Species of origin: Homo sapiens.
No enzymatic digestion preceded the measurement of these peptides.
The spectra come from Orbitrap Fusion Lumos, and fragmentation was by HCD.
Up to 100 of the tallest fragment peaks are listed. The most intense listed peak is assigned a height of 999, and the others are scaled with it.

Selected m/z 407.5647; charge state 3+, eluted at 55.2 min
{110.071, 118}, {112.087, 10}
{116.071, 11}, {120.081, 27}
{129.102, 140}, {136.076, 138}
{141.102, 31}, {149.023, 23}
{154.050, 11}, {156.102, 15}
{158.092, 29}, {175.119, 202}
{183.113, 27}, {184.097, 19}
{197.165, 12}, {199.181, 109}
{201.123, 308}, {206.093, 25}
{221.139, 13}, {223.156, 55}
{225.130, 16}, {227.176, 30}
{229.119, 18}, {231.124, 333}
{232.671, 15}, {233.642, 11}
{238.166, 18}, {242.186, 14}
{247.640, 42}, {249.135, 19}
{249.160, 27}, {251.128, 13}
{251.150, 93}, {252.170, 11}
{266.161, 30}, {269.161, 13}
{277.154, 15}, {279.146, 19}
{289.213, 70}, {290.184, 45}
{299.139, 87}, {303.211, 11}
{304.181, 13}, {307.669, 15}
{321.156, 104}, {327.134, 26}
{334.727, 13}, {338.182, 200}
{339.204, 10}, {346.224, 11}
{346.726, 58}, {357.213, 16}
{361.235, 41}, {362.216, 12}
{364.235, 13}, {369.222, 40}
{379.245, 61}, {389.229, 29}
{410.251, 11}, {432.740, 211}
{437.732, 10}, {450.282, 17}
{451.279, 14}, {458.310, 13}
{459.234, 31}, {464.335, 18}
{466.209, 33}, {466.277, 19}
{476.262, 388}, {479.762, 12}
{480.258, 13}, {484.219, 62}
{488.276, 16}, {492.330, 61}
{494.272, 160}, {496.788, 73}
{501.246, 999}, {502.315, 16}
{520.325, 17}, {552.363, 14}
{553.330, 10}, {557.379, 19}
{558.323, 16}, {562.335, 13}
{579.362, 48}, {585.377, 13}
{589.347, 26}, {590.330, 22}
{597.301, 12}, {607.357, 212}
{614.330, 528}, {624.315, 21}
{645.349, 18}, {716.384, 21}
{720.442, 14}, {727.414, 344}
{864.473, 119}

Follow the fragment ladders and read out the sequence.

Precursor m/z 407.5647 at 3+ works out to 1219.672 Da neutral mass.

y ladder as read from the C-terminus, with water plus a proton (19.018) as the base:
y1 175.119: +156.101 = R
y2 338.182: +163.063 = Y
y3 501.246: +163.064 = Y
y4 614.330: +113.084 = L/I
y5 727.414: +113.084 = L/I
y6 864.473: +137.059 = H
Interval from the last y ion to the full peptide (MH+): 356.21 = a gap of unknown composition

In the b series, reading runs from the N-terminus and begins at a proton (1.007):
b2 229.119: +228.112 = a gap that could be D + L/I, or E + V, or M + P
b3 357.213: +128.094 = K
b4 494.272: +137.059 = H
b5 607.357: +113.085 = L/I
b6 720.442: +113.085 = L/I
Last b -> MH+ - H2O (whole peptide): 482.23 = a gap of unknown composition

Partial sequence: <228.112>KHLLYYR. L stands for leucine or isoleucine, which have the same mass.

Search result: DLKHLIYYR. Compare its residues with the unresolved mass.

DL weighs 228.111, for the gap of 228.112.
Peptide mass: 1219.671 Da (calculated).

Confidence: very strong, 99%
Fragment ions: 110.071 immonium H | 112.087 immonium R-NH3 | 136.076 immonium Y | 158.092 y1-NH3 | 175.119 y1 | 199.181 internal LI-CO | 201.123 a2 | 223.156 internal HL-CO | 227.176 internal LI | 229.119 b2 | 238.166 internal KH-CO | 242.186 internal LK | 247.640 b4²⁺ | 249.160 internal IY-CO | 251.128 y3²⁺ | 251.150 internal HL | 266.161 internal KH | 277.154 internal IY | 299.139 internal YY-CO | 304.181 b5²⁺ | 307.669 y4²⁺ | 321.156 y2-NH3 | 327.134 internal YY | 338.182 y2 | 339.204 b3-H2O | 357.213 b3 | 364.235 internal HLI | 369.222 y8³⁺ | 379.245 internal LKH | 432.740 y6²⁺ | 466.277 a4 | 476.262 b4-H2O | 484.219 y3-NH3 | 488.276 y7-NH3²⁺ | 492.330 internal LKHL | 494.272 b4 | 496.788 y7²⁺ | 501.246 y3 | 553.330 y8²⁺ | 579.362 a5 | 589.347 b5-H2O | 590.330 b5-NH3 | 597.301 y4-NH3 | 607.357 b5 | 614.330 y4 | 720.442 b6 | 727.414 y5 | 864.473 y6